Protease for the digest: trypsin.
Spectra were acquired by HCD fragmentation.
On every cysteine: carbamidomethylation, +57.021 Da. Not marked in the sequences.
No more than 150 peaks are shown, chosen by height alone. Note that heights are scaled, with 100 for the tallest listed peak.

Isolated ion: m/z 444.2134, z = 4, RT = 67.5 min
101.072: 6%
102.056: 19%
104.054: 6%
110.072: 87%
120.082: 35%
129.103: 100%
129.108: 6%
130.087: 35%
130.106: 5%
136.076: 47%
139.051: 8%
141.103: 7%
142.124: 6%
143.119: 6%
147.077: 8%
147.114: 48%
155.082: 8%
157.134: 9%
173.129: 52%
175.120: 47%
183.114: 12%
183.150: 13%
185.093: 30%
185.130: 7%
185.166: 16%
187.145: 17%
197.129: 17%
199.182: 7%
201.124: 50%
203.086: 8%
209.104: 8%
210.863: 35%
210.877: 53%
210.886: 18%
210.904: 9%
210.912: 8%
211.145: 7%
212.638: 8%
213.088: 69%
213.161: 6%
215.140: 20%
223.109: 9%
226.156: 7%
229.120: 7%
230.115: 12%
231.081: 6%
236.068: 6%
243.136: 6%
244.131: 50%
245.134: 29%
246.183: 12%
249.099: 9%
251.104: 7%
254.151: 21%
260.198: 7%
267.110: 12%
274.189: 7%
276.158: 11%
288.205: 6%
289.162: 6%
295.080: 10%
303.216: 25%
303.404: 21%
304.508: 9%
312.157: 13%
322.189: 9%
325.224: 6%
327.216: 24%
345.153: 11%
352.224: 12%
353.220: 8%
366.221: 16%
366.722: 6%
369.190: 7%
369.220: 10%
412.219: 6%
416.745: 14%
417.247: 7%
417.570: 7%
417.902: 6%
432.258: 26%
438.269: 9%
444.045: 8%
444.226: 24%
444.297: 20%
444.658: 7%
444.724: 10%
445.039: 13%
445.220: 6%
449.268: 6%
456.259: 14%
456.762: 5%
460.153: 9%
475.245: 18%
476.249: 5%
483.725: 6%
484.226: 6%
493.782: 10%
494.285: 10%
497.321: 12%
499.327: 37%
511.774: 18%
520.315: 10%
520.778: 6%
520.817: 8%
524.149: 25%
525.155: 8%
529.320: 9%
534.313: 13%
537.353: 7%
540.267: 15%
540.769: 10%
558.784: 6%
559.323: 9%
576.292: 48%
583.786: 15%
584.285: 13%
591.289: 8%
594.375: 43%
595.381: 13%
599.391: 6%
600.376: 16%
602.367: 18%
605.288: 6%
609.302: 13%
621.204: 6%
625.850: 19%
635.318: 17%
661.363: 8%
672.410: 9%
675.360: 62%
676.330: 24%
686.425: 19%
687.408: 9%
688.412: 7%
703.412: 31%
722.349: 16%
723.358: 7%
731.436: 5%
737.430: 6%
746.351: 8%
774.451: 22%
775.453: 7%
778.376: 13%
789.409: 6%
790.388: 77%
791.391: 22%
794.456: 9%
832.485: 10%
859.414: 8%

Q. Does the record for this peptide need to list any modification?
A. Yes, namely oxidation on M1 and oxidation on M2.

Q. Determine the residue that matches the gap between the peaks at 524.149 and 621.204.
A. The gap is 97.055, which matches proline (P), residue mass 97.053.

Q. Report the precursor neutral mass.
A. 1772.824 Da = 4 × (m/z − 1.00728).

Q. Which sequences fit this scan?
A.
1. M(+15.99)M(+15.99)NDPLEHATGIEKR | secure

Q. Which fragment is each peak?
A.
imm(E): 102.056
imm(M): 104.054
imm(H): 110.072
y1: 175.120
b2-CH4SO: 231.081
b2: 295.080
y2: 303.216
y8³⁺: 304.508
y11³⁺: 417.570
y11³⁺+i: 417.902
y3: 432.258
y8²⁺: 456.259
y8²⁺+i: 456.762
b4-CH4SO: 460.153
y9-H2O²⁺: 511.774
y9²⁺: 520.778
b4: 524.149
b4+i: 525.155
y5: 602.367
b5: 621.204
y11²⁺: 625.850
y6: 703.412
y7: 774.451
y7+i: 775.453

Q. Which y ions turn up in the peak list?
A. y1, y2, y3, y5, y6, y7, y8, y9 and y11.

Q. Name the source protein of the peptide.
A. RH49324p (COX5B, Q86NN8), residues 62 to 76.